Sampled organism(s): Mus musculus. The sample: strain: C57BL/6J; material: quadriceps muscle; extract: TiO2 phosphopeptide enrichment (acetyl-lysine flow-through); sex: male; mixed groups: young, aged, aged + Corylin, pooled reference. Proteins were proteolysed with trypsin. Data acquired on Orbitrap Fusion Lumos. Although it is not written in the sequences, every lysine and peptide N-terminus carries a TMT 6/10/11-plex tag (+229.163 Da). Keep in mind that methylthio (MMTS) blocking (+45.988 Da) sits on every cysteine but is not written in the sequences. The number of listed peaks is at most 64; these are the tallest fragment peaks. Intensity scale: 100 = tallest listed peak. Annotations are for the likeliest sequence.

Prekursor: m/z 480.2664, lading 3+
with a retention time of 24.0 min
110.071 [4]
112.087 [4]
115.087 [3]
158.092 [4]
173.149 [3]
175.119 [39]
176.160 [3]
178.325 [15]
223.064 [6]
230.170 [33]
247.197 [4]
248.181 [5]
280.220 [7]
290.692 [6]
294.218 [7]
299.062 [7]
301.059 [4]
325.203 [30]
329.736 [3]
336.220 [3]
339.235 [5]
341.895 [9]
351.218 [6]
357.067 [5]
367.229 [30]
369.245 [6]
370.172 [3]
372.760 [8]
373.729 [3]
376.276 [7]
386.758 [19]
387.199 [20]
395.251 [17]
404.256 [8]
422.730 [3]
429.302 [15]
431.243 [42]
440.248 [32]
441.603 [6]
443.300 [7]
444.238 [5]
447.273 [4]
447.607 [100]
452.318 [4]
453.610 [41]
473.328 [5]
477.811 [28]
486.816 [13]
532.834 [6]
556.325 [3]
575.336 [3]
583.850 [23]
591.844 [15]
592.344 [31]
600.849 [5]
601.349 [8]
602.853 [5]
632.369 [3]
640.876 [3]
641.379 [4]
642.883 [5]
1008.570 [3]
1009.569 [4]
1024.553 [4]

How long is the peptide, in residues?
A total of 8 residues.

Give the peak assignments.
  175.119 y1
  387.199 y3
  294.218 b1++
  329.736 b2++
  386.758 b3++
  443.300 b4++
  158.092 y1-NH3
  370.172 y3-NH3
  477.811 b5-H3PO4++
  583.850 b7-H3PO4++
  447.607 prec-H3PO4+++
  112.087 immonium R-NH3
  230.170 tag ion

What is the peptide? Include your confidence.
KANLS[+79.9663]PDR (high)

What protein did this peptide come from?
Zinc finger CCCH domain-containing protein 18 (Zc3h18, Q0P678), residues 843 to 850.

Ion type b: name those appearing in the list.
b1, b2, b3 and b4.